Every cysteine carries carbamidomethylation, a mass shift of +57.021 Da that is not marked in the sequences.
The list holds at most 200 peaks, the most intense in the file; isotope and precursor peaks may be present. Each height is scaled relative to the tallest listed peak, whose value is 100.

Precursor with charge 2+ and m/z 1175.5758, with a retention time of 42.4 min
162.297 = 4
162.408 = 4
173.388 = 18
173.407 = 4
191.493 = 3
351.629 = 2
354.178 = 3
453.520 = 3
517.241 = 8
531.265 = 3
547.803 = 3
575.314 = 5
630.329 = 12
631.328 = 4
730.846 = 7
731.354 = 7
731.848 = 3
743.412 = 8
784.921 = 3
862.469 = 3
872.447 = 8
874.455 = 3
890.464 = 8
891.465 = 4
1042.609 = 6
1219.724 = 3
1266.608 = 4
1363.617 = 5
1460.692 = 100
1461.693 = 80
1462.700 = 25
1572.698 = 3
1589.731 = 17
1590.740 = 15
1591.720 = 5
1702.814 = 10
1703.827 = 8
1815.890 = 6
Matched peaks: 354.178 b5-H2O, 517.241 b6-H2O, 630.329 b7-H2O, 631.328 b7-H2O isotope, 730.846 y12++, 731.354 y12++ isotope, 743.412 b8-H2O, 862.469 a9, 872.447 b9-H2O, 890.464 b9, 891.465 b9 isotope, 1266.608 y10, 1363.617 y11, 1460.692 y12, 1461.693 y12 isotope, 1462.700 y12 2nd isotope, 1572.698 y13-NH3, 1589.731 y13, 1590.740 y13 isotope, 1702.814 y14, 1703.827 y14 isotope, 1815.890 y15
Call: SVAGGYLLQ(+0.98)PPDELETVEEFR
Probability: 0.90
Elemental formula: C105H160N24O37
Monoisotopic mass: 2349.1376 Da
Error: -0.2 ppm
Cleavages seen: 6 of 20
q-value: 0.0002
Protein: Bifunctional purine biosynthesis protein PurH (purH, A0A0D8FSY9)
Measured neutral mass: 2349.137 Da

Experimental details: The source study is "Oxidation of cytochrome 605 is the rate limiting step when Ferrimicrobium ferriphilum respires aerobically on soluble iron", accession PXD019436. Sample species: Ferrimicrobium acidiphilum DSM 19497. Recorded for this sample: run type: fraction series; strain: DSM 19497; material: cells; fraction: basic reverse phase fraction 07. Proteins were proteolysed with trypsin. Mass spectrometer: Orbitrap Fusion. Fragmentation method: HCD.